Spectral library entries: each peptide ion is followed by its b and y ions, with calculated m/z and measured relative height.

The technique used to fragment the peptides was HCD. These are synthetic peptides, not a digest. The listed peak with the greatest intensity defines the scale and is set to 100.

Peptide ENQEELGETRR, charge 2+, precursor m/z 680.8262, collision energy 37
	175.119, 100 = y1
	244.093, 23 = b2
	331.220, 4 = y2
	366.212, 39 = y6++
	372.151, 22 = b3
	430.733, 31 = y7++
	432.268, 33 = y3
	495.254, 14 = y8++
	501.194, 14 = b4
	559.283, 24 = y9++
	616.305, 63 = y10++
	618.332, 22 = y5
	630.237, 8 = b5
	731.416, 19 = y6
	743.321, 3 = b6
	860.458, 16 = y7
	989.501, 9 = y8
	1117.560, 4 = y9
	1186.533, 18 = b10

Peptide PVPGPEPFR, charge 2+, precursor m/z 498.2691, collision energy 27
	175.119, 1 = y1
	197.128, 12 = b2
	294.181, 1 = b3
	323.171, 10 = y5++
	351.682, 1 = y6++
	400.208, 100 = y7++
	419.240, 5 = y3
	449.743, 2 = y8++
	548.283, 1 = y4
	645.336, 5 = y5
	702.357, 8 = y6
	799.410, 43 = y7

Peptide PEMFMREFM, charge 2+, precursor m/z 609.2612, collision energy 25
	150.058, 8 = y1
	227.103, 60 = b2
	297.127, 5 = y2
	358.143, 18 = b3
	396.680, 2 = b6++
	461.202, 10 = b7++
	496.214, 2 = y7++
	505.212, 5 = b4
	534.736, 26 = b8++
	560.735, 1 = y8++
	582.270, 10 = y4
	636.252, 3 = b5
	713.311, 20 = y5
	792.353, 3 = b6
	860.379, 41 = y6
	921.396, 9 = b7
	991.420, 100 = y7
	1068.464, 11 = b8
	1120.462, 38 = y8

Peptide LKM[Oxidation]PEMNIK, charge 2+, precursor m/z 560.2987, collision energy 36
	147.113, 62 = y1
	242.186, 71 = b2
	260.197, 19 = y2
	374.240, 19 = y3
	389.222, 7 = b3
	439.709, 7 = y7++
	503.757, 10 = y8++
	505.280, 28 = y4
	731.376, 100 = y6
	878.411, 63 = y7

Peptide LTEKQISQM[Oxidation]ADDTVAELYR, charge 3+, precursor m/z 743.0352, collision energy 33
	175.119, 24 = y1
	215.139, 17 = b2
	326.177, 8 = y5++
	338.182, 13 = y2
	451.266, 25 = y3
	464.759, 4 = b8++
	472.277, 9 = b4
	538.276, 8 = b9++
	580.309, 23 = y4
	600.335, 18 = b5
	651.346, 100 = y5
	713.419, 24 = b6
	750.414, 46 = y6
	800.451, 10 = b7
	851.462, 41 = y7
	928.510, 13 = b8
	942.462, 5 = y16++
	966.489, 43 = y8
	1081.516, 52 = y9
	1152.553, 44 = y10
	1299.589, 9 = y11
	1514.679, 5 = y13

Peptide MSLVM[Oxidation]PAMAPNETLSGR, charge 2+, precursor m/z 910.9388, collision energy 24
	319.172, 4 = y3
	332.164, 8 = b3
	431.232, 14 = b4
	578.268, 16 = b5
	622.309, 9 = y12++
	695.826, 24 = y13++
	801.903, 4 = y15++
	873.442, 23 = y8
	944.480, 18 = y9
	1075.520, 8 = y10
	1146.557, 4 = y11
	1243.610, 100 = y12
	1390.645, 18 = y13

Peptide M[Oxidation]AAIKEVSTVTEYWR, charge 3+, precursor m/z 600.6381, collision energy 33
	175.119, 16 = y1
	219.080, 16 = b2
	262.634, 1 = y3++
	266.152, 1 = b5++
	290.117, 12 = b3
	330.673, 2 = b6++
	361.198, 8 = y2
	377.680, 1 = y5++
	380.207, 2 = b7++
	403.201, 7 = b4
	474.247, 2 = b9++
	524.262, 36 = y3
	531.296, 1 = b5
	653.304, 31 = y4
	660.339, 7 = b6
	699.357, 5 = y11++
	754.352, 100 = y5
	759.407, 10 = b7
	791.417, 2 = y13++
	813.398, 4 = b14++
	826.936, 1 = y14++
	846.439, 3 = b8
	853.420, 21 = y6
	947.487, 6 = b9
	954.468, 11 = y7
	1041.500, 13 = y8
	1046.555, 1 = b10
	1140.568, 4 = y9
	1269.611, 3 = y10